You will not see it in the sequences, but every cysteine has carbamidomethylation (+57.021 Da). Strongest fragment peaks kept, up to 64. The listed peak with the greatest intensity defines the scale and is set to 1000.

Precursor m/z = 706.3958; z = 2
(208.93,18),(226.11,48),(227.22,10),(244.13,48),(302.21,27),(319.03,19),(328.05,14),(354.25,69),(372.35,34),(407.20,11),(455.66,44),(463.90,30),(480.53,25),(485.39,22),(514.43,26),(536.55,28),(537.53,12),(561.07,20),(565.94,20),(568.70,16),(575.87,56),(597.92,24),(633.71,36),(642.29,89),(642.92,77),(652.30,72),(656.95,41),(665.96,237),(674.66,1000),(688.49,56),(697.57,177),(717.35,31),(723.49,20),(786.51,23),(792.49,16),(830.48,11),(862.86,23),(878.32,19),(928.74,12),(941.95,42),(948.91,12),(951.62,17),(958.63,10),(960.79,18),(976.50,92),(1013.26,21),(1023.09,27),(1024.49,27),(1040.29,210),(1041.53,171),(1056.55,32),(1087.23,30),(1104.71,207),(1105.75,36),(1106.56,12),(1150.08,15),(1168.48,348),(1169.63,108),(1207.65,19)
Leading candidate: M[Oxidation]NGQNRPLIKPK
P(correct): 0.99
Competing matches: none
Calculated monoisotopic mass: 1410.7766 Da
Share of listed intensity explained: 27%
Cleavages seen: 5 of 11
Fragment assignments:
372.35 → y3
485.39 → y4
561.07 → b5
717.35 → b6
1040.29 → b9
1168.48 → b10
226.11 → y2-H2O
354.25 → y3-H2O
302.21 → b3-NH3
697.57 → precursor-H2O^2
1169.63 → b10 iso1

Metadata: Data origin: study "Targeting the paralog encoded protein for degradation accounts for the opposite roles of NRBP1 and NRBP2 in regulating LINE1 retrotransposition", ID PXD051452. The sample under study is from Homo sapiens. Recorded for this sample: strain: MCF-7; material: cells; extract: immunoprecipitate, in-gel trypsin digest. Digestion of the proteins employed trypsin. Expect fragment mass errors of up to 0.5 m/z.